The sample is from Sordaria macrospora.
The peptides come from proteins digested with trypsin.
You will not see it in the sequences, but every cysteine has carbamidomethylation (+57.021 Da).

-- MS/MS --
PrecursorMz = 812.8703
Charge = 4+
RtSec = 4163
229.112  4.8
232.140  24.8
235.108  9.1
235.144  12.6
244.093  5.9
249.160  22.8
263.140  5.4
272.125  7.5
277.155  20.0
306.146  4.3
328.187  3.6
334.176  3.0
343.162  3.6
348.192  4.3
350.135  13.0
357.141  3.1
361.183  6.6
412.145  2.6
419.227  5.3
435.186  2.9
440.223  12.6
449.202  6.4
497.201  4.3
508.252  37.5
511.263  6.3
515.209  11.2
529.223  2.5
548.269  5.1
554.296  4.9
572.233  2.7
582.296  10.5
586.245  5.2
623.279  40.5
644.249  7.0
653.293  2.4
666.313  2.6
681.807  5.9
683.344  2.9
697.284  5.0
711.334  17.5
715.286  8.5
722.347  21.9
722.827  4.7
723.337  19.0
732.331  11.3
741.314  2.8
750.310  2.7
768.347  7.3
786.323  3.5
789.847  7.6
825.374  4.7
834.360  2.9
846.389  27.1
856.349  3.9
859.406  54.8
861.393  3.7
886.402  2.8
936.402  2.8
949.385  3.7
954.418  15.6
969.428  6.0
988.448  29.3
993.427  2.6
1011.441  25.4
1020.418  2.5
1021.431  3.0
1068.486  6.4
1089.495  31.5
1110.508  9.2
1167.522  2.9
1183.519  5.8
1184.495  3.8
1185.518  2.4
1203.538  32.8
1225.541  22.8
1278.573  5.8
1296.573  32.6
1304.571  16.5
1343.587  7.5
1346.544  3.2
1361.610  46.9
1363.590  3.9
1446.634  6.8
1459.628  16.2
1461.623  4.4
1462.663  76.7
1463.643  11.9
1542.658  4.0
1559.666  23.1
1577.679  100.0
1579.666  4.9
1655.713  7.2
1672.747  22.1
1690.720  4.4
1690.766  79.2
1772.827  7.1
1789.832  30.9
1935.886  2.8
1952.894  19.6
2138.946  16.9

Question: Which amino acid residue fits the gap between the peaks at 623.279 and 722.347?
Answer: The step is 99.068; valine (V) has residue mass 99.068 and matches it.

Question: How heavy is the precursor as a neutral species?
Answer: Result 3247.452 Da; calc: (m/z − 1.00728) × 4.

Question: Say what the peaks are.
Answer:
y2	232.14
int. YA	235.11
int. YV-CO	235.14
int. EGG	244.09
a2	249.16
int. YV	263.14
int. AAE	272.13
b2	277.16
int. YAA	306.15
int. VID	328.19
int. AYV	334.18
int. GEGV	343.16
int. LYA	348.19
int. DAY	350.14
y3	361.18
int. LYAA	419.23
int. YAAE	435.19
b3	440.22
int. VDAY	449.20
y4	508.25
a5	554.30
b5	582.30
y5	623.28
a6	683.34
b6	711.33
y6	722.35
y13-H2O²⁺	722.83
b8	825.37
y7	859.41
b9-H2O	936.40
b9	954.42
y8	988.45
b10-H2O	993.43
b10	1011.44
y9	1089.50
b11	1110.51
y10-H2O	1185.52
y10	1203.54
b12	1225.54
b13-H2O	1278.57
b13	1296.57
y12-H2O	1343.59
y12	1361.61
b14	1459.63
y13	1462.66
y14-H2O	1559.67
y14	1577.68
y15-H2O	1672.75
y15	1690.77
y16	1789.83
y17-NH3	1935.89
y17	1952.89
y19	2138.95

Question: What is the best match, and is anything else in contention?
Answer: YLYAAEGGEGVDAYVIDTGTNTEHVDFEGR
Certainty: very strong